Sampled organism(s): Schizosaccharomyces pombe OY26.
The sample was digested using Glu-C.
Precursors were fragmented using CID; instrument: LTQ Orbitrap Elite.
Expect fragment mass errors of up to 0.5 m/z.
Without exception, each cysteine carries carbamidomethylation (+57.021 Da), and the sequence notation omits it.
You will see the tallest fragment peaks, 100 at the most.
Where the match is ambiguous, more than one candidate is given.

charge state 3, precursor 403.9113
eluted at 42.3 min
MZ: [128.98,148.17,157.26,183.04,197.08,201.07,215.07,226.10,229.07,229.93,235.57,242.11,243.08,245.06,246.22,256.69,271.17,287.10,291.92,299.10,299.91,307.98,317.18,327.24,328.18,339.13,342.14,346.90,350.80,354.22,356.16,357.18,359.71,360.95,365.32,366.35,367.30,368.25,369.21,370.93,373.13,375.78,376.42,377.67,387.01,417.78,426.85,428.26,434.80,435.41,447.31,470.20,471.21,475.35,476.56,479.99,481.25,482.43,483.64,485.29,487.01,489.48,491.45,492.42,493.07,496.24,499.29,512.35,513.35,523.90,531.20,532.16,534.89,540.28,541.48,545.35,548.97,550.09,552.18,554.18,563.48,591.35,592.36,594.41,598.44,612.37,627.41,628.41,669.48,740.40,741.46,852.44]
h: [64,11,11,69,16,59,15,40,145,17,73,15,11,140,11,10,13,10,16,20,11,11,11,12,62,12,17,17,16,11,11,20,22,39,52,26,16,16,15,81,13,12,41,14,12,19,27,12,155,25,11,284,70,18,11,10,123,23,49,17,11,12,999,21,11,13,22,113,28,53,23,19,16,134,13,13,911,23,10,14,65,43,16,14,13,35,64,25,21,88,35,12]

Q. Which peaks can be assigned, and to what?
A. [(491.45, "y(9)^2+"), (548.97, "y(10)^2+"), (470.20, "y(4) or b(4)"), (434.80, "y(8)^2+"), (229.07, "b(2)"), (245.06, "y(2)"), (540.28, "y(10)-17^2+ or y(10)-18^2+"), (740.40, "y(7) or b(7)"), (370.93, "b(7)^2+ or y(7)^2+"), (201.07, "a(2)"), (612.37, "b(6)"), (669.48, "y(6)")]

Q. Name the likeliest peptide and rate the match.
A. LDIKAAKPKPE
Estimated confidence: 99%

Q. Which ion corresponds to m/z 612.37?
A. Peak at m/z 612.37, assigned b(6): the first 6 residues (LDIKAA), charge 1+.